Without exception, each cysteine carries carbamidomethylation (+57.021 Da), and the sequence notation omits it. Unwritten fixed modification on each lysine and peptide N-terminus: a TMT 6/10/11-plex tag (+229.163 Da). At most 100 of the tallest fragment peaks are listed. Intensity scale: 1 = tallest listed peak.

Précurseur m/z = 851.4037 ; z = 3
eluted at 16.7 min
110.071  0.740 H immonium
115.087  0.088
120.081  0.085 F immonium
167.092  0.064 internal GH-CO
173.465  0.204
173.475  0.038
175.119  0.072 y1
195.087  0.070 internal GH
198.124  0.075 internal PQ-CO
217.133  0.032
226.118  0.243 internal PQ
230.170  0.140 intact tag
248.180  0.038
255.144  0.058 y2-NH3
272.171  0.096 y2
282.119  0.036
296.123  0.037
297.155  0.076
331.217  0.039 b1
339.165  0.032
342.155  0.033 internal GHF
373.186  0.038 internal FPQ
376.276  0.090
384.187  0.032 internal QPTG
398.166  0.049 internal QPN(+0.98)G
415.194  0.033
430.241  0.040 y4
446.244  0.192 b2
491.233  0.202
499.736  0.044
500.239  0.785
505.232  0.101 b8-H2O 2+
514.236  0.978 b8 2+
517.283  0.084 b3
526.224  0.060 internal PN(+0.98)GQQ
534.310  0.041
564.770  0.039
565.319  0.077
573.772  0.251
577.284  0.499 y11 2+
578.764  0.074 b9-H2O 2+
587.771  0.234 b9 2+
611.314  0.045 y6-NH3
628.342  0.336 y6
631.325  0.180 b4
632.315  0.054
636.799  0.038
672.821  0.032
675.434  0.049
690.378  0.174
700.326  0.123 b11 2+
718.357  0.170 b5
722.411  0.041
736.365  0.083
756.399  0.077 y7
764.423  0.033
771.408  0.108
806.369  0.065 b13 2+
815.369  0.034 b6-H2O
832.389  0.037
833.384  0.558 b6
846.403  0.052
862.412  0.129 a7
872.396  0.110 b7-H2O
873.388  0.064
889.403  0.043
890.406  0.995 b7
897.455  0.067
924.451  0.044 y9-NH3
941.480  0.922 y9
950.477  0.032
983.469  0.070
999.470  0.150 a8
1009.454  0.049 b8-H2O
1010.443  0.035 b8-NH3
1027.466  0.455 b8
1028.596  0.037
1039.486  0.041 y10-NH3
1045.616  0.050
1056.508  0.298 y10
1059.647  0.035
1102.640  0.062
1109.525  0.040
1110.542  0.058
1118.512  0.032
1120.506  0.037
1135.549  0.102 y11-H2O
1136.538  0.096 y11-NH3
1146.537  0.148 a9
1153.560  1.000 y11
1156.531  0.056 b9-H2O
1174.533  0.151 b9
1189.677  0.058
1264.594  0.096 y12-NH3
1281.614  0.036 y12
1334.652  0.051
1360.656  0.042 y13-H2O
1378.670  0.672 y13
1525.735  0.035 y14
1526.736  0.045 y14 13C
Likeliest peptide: TDANSN(+0.98)GHFPQPN(+0.98)GQQPTGTPR
Reliability: 99%
Modifications: deamidation on N6 and deamidation on N13; Elemental formula: C104[13C]4H163N32[15N]O39; Precursor mass error: +0.1 ppm; Explained intensity: 76%; Source protein: C2H2-type domain-containing protein (CTHT_0054450, G0SBQ9); Position in protein: 727-748; Protein's organism: Chaetomium thermophilum

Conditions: Sample: Thermochaetoides thermophila. Recorded for this sample: strain: CGMCC 3.17990; material: mycelium; medium: CCM medium; time: 3 days growth; temperature: 30, 50 and 55 °C mixed in one TMT set; fraction: 4. Digestion of the proteins employed trypsin. Acquisition details: instrument Q Exactive Plus, fragmentation HCD.